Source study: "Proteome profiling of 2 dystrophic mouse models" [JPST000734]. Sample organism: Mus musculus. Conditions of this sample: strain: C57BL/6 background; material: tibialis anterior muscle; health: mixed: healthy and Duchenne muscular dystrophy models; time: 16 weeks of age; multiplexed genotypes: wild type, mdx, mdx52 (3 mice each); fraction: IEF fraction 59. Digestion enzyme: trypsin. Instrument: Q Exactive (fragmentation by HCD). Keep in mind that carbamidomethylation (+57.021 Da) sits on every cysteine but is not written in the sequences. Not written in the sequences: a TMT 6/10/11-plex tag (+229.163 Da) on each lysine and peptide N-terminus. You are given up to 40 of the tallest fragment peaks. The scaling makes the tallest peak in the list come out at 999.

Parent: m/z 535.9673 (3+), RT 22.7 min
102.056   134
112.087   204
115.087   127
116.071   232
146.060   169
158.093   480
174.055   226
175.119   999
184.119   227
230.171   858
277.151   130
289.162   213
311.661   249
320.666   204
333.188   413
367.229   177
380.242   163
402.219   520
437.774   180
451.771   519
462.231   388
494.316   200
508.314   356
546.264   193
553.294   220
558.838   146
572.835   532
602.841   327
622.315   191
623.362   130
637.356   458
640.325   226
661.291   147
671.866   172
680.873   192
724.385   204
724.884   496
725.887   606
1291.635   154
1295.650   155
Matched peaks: 175.119 -> y_1, 333.188 -> y_3, 462.231 -> y_4, 602.841 -> y_8++, 402.219 -> b_2, 380.242 -> b_3++, 451.771 -> b_4++, 508.314 -> b_5++, 572.835 -> b_6++, 637.356 -> b_7++, 680.873 -> b_8++, 158.093 -> y_1-NH3, 671.866 -> b_8-H2O++, 102.056 -> immonium E, 112.087 -> immonium R-NH3, 230.171 -> tag ion
Top candidate: GDKE[Methyl]IEESAR
Confidence: 90%
PTMs: methylation on E4
Calculated monoisotopic mass: 1604.8775 Da
Error: +1.6 ppm
Share of listed intensity explained: 56%
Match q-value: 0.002
From protein: Titin (Ttn, A2ASS6)
Residues whose order the peaks leave open: G1-D2